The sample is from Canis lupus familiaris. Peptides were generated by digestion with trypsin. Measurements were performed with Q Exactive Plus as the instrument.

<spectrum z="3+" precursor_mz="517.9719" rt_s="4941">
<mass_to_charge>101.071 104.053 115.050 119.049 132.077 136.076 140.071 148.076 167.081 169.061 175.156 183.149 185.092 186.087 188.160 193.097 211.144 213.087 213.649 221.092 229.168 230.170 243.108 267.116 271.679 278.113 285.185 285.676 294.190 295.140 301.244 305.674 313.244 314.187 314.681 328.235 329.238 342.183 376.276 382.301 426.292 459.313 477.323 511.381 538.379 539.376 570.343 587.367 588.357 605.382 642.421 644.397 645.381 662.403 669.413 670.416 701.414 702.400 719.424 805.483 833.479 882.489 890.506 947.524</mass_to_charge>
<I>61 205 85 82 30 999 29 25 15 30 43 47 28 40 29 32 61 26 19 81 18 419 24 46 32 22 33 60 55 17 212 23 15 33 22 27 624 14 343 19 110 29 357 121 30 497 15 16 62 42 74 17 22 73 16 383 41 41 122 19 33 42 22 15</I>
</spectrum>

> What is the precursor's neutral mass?
1550.894 Da, the result of (m/z minus 1.00728) times 3.

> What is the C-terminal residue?
Lysine, K.

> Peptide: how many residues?
A total of 10 residues.

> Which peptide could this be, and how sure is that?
{"[+229.1629]-VPIMYGGQTK[+229.1629]": 0.99}

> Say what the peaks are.
376.276 is y1; 477.323 is y2; 605.382 is y3; 662.403 is y4; 719.424 is y5; 882.489 is y6; 329.238 is b1; 426.292 is b2; 539.376 is b3; 670.416 is b4; 833.479 is b5; 890.506 is b6; 947.524 is b7; 459.313 is y2-H2O; 587.367 is y3-H2O; 588.357 is y3-NH3; 294.190 is y3-H2O++; 644.397 is y4-H2O; 645.381 is y4-NH3; 701.414 is y5-H2O; 702.400 is y5-NH3; 301.244 is a1; 511.381 is a3; 642.421 is a4; 805.483 is a5; 115.050 is int(GG); 183.149 is int(PI-CO); 186.087 is int(GQ); 193.097 is int(YG-CO); 211.144 is int(PI); 221.092 is int(YG); 243.108 is int(GGQ); 278.113 is int(YGG); 342.183 is int(PIM); 101.071 is Imm-Q; 104.053 is Imm-M; 136.076 is Imm-Y; 230.170 is intact tag

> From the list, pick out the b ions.
b1, b2, b3, b4, b5, b6 and b7.

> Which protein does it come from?
Joining chain of multimeric IgA and IgM (JCHAIN, A0A8C0Q3V1), residues 136 to 145.

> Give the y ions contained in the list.
y1, y2, y3, y4, y5 and y6.

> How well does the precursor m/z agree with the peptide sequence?
Calculation gives m/z 517.9705, hence an error of +2.7 ppm.